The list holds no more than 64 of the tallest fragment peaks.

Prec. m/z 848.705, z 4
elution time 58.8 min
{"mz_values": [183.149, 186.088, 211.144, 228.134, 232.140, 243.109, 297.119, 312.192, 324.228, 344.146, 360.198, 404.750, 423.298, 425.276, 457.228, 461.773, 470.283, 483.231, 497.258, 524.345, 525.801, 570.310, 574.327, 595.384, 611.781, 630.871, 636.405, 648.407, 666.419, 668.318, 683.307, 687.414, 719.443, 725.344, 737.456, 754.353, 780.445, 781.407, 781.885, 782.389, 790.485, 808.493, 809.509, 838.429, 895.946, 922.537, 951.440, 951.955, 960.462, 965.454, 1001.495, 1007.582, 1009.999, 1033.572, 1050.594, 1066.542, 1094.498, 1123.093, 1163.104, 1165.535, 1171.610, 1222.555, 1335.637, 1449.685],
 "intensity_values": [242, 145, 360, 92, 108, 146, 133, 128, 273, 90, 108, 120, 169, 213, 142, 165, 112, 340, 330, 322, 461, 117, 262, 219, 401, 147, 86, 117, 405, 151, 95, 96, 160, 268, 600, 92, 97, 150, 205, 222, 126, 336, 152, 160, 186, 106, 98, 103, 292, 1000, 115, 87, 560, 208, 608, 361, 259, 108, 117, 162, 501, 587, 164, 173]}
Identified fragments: y9 (965.454), b11 (1050.594), b8 (737.456), y12 (1222.555), y19^2 (1009.999), y22^2 (1171.610), b7 (666.419), y12^2 (611.781), y20^2 (1066.542), int. PL (211.144), y9^2 (483.231), b9 (808.493), y4 (497.258), b5 (524.345), y18^2 (960.462), int. PLL (324.228), y14^2 (725.344), y10 (1094.498), int. PL-CO (183.149), y15^2 isotope (782.389), b6 (595.384), b4 (425.276), b11-NH3 (1033.572), y15^2 (781.885), y17^2 (895.946), y14 (1449.685), int. PLLV (423.298), y13 (1335.637), y11 (1165.535), y16^2 (838.429), b8-H2O (719.443), y13^2 (668.318), y22^3 (781.407), int. NQ (243.109), int. AN (186.088), int. IVED (457.228), b3 (312.192), b9-H2O (790.485), b7-H2O (648.407), y22-NH3^2 (1163.104), y2 (232.140), y21^2 (1123.093), y3 (360.198), b10 (922.537), y18-NH3^2 (951.955), y7 (754.353), int. LN (228.134), int. VED (344.146)
Best candidate: TPLLVAAAANQPLIVEDLLNLGAEPNAADHQGR
P(correct): 75%
Alternatives: PTLLVAAAANQPLIVEDLLNLGAEPNAADHQGR 20%
Two adjacent residues could be the other way round.

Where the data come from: Species sampled: Homo sapiens. The peptides result from digestion with trypsin. Fragmentation used: HCD.